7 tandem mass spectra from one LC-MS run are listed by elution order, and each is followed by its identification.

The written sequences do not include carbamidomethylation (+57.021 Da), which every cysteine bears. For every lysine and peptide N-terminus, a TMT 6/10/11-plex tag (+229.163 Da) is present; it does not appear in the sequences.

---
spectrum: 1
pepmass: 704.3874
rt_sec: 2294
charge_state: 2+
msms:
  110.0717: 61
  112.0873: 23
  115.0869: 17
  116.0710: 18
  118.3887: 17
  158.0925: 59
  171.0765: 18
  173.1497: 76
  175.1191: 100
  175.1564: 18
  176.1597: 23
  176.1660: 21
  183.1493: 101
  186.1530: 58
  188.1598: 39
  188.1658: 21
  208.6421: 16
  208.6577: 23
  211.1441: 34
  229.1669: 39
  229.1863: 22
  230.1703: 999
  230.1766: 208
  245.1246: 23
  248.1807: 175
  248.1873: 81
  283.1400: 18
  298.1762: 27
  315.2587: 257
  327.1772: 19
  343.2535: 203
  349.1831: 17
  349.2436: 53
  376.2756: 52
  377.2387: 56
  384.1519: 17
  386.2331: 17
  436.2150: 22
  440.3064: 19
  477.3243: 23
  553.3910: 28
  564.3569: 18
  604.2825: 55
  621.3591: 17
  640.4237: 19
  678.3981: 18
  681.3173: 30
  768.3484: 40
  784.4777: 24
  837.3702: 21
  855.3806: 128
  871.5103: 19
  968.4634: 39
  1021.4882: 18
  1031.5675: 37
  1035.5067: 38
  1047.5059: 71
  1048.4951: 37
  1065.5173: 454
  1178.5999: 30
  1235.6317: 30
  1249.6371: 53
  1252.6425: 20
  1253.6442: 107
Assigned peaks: immonium R-NH3 112.0873 | y1-NH3 158.0925 | y1 175.1191 | intact tag 230.1703 | y2-NH3 245.1246 | int(PIS) 298.1762 | a1 315.2587 | b1 343.2535 | y3 349.1831 | y4 436.2150 | b2 440.3064 | b3 553.3910 | b4 640.4237 | y7 681.3173 | y8 768.3484 | b6 784.4777 | y9-H2O 837.3702 | y9 855.3806 | b7 871.5103 | y10 968.4634 | y11-H2O 1047.5059 | y11-NH3 1048.4951 | y11 1065.5173
Sequence: LPISSGSTSSSR (99%)
PTMs: only the fixed ones; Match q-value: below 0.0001

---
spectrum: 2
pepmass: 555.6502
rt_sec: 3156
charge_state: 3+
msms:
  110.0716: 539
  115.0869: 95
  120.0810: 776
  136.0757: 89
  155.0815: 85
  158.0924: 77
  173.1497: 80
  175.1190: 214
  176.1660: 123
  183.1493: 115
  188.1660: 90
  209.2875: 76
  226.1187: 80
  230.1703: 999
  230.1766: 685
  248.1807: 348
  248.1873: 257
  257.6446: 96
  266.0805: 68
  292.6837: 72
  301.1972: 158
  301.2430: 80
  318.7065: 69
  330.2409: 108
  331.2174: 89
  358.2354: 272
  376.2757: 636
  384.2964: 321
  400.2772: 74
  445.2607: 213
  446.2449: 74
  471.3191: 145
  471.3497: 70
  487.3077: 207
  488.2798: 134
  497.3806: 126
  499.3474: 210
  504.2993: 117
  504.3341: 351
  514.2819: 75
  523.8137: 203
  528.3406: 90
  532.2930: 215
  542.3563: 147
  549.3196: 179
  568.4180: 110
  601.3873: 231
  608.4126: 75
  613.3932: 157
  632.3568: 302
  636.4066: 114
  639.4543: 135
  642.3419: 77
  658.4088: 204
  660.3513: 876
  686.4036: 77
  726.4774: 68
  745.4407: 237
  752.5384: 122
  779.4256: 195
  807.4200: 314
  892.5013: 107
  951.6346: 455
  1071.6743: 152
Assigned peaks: immonium F 120.0810 | intact tag 230.1703 | y3-NH3++ 292.6837 | y3++ 301.1972 | b1 331.2174 | y1 376.2757 | b2 445.2607 | y2-NH3 487.3077 | a3 504.2993 | y2 504.3341 | b3-H2O 514.2819 | b3 532.2930 | y3 601.3873 | a4 632.3568 | b4-H2O 642.3419 | y4 658.4088 | b4 660.3513 | y5 745.4407 | a5 779.4256 | b5 807.4200
Sequence: TNSQFLSGPQK (99%)
PTMs: only the fixed ones; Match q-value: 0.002

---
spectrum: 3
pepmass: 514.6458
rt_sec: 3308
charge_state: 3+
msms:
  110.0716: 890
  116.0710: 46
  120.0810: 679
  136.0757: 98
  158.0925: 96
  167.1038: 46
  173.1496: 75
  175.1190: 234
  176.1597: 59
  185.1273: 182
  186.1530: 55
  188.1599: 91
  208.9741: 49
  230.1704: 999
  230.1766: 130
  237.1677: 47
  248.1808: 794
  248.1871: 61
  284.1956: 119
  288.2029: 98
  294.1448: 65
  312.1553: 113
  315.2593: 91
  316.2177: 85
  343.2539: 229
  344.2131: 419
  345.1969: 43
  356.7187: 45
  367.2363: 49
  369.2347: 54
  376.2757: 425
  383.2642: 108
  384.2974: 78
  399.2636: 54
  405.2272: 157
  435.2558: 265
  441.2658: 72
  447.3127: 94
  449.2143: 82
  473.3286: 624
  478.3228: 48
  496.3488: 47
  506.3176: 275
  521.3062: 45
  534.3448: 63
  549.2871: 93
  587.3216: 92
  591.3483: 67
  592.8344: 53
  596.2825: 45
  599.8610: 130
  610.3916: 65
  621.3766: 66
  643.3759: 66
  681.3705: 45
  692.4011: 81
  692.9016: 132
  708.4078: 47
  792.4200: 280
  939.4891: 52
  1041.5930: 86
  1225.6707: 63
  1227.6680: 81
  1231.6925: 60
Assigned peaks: immonium F 120.0810 | intact tag 230.1704 | y2++ 237.1677 | a1 316.2177 | b1 344.2131 | y1 376.2757 | b5++ 405.2272 | b2 441.2658 | y2 473.3286 | y8-NH3++ 591.3483 | y8++ 599.8610 | b5-NH3 792.4200 | b6-NH3 939.4891
Sequence: NPPRDFLPK (99%)
PTMs: only the fixed ones; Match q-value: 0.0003

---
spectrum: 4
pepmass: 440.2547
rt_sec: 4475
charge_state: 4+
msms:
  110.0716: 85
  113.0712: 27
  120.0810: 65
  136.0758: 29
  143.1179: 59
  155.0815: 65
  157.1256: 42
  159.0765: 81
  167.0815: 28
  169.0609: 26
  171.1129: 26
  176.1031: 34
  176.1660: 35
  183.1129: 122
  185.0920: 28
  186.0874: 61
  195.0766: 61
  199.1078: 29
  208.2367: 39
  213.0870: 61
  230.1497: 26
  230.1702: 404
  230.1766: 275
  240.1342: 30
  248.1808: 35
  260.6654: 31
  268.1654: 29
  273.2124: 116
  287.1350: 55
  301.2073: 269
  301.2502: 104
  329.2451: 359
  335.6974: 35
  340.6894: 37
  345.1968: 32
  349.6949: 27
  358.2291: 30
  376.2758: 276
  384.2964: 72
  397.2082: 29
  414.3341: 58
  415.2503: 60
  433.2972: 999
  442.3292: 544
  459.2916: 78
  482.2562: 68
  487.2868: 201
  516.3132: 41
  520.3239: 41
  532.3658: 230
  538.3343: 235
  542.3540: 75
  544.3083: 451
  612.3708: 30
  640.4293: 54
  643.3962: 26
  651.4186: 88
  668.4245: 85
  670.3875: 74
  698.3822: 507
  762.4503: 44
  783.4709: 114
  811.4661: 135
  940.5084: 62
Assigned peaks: int(GL-CO) 143.1179 | int(GP) 155.0815 | int(TG) 159.0765 | int(GL) 171.1129 | int(GQ) 186.0874 | intact tag 230.1702 | int(PGL) 268.1654 | a1 273.2124 | int(TGQ) 287.1350 | b1 301.2073 | y1 376.2758 | int(PGLE) 397.2082 | y2 433.2972 | a2 459.2916 | b2 487.2868 | a3 516.3132 | y3 532.3658 | b3 544.3083 | y4-NH3 643.3962 | a5 670.3875 | b5 698.3822 | a6 783.4709 | b6 811.4661 | b7 940.5084
Sequence: AWGPGLETGQVGK (99%)
PTMs: only the fixed ones; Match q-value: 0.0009

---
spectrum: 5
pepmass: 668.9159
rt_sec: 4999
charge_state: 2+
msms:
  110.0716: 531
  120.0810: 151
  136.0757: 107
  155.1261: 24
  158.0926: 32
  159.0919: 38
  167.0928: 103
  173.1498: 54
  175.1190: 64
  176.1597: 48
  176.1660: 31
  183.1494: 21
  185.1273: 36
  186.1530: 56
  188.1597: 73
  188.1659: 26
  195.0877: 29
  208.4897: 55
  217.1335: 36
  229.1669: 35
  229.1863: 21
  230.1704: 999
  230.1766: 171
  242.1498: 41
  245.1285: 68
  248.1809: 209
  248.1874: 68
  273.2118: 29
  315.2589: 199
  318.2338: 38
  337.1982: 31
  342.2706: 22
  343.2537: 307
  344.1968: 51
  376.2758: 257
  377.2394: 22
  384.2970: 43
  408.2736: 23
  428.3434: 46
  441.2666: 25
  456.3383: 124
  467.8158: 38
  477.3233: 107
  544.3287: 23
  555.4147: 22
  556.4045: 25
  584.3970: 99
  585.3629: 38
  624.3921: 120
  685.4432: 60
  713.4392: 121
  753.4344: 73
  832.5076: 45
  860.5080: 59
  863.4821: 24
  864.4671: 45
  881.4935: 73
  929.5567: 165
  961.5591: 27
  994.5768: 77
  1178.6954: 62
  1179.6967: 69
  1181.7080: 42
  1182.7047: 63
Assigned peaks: immonium F 120.0810 | intact tag 230.1704 | a1 315.2589 | b1 343.2537 | y1 376.2758 | a2 428.3434 | b2 456.3383 | y2 477.3233 | a3 556.4045 | b3 584.3970 | y3 624.3921 | a4 685.4432 | b4 713.4392 | y4 753.4344 | a5 832.5076 | b5 860.5080 | y5-H2O 863.4821 | y5-NH3 864.4671 | y5 881.4935 | b6 961.5591 | y6 994.5768
Sequence: LIQEFTK (99%)
PTMs: only the fixed ones; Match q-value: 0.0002

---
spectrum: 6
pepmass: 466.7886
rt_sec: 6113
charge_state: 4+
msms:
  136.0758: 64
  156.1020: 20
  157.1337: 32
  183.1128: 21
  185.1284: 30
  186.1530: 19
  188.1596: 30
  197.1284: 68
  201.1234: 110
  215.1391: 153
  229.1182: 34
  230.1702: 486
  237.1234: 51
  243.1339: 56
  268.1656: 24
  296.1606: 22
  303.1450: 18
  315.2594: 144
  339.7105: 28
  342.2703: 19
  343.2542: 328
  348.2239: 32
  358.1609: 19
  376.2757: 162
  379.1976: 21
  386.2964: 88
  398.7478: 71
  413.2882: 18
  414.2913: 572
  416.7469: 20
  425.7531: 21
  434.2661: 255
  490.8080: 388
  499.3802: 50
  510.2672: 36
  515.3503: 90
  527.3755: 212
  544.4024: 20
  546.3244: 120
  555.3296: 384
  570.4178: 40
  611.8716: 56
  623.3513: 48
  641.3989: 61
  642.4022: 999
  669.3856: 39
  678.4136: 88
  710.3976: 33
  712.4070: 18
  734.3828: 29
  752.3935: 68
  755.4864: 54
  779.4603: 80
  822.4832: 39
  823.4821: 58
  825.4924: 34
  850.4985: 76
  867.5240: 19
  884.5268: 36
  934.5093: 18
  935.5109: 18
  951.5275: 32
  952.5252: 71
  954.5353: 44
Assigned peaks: immonium Y 136.0758 | int(AL-CO) 157.1337 | int(AL) 185.1284 | int(LD-CO) 201.1234 | int(IE-CO) 215.1391 | int(LD) 229.1182 | intact tag 230.1702 | int(IE) 243.1339 | a1 315.2594 | y3-NH3++ 339.7105 | b1 343.2542 | y3++ 348.2239 | int(DIE) 358.1609 | y1 376.2757 | a2 386.2964 | y4++ 398.7478 | b2 414.2913 | y5-NH3++ 425.7531 | y5++ 434.2661 | y6++ 490.8080 | a3 499.3802 | y2-NH3 515.3503 | b3 527.3755 | y7-H2O++ 546.3244 | y7++ 555.3296 | y8++ 611.8716 | b4 642.4022 | y9++ 669.3856 | y3-NH3 678.4136 | b5 755.4864 | y4-NH3 779.4603 | y5-NH3 850.4985 | y5 867.5240 | b6 884.5268
Sequence: LALDIEIATYRK (99%)
PTMs: only the fixed ones; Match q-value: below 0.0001

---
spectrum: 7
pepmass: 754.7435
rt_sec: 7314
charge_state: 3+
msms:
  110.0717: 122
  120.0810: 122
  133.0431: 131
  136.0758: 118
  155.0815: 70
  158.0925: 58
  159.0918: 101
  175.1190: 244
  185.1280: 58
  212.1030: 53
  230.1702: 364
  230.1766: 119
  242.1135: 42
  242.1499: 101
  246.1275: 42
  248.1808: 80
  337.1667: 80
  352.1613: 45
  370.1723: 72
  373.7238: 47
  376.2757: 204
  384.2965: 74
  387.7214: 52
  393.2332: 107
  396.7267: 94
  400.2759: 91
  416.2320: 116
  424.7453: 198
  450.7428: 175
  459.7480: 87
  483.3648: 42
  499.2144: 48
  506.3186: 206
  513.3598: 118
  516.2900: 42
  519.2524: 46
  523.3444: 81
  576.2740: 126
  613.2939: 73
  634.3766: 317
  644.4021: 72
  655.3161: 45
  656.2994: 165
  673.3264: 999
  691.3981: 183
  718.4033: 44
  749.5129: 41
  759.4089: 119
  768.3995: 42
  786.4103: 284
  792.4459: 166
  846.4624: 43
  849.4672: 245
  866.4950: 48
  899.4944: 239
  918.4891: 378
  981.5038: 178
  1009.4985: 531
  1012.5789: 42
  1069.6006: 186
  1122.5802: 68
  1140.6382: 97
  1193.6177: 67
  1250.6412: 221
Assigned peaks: immonium C(cam) 133.0431 | immonium Y 136.0758 | int(PG) 155.0815 | y1-NH3 158.0925 | y1 175.1190 | int(IA) 185.1280 | intact tag 230.1702 | int(PGS) 242.1135 | int(LQ) 242.1499 | y6++ 337.1667 | int(PGSQ) 370.1723 | b1 393.2332 | int(PGSQE) 499.2144 | b2 506.3186 | y4 519.2524 | y5 576.2740 | b3 634.3766 | y6-H2O 655.3161 | y6-NH3 656.2994 | y6 673.3264 | b4 691.3981 | y7-H2O 768.3995 | y7 786.4103 | b5 792.4459 | b6 849.4672 | y8 899.4944 | a7 981.5038 | b7 1009.4985 | y9 1012.5789 | y10 1069.6006 | b8 1122.5802 | y11 1140.6382 | b9 1193.6177 | b10 1250.6412
Sequence: YLQGTGCIAGLLLPGSQER (99%)
PTMs: only the fixed ones; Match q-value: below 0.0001

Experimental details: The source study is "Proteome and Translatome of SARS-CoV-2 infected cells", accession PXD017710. The sample comes from Homo sapiens. Experimental condition: run type: fraction series; material: cells; fraction: 6. Digestion was done with trypsin. Peptides were fragmented with HCD and the spectra were recorded on Q Exactive HF.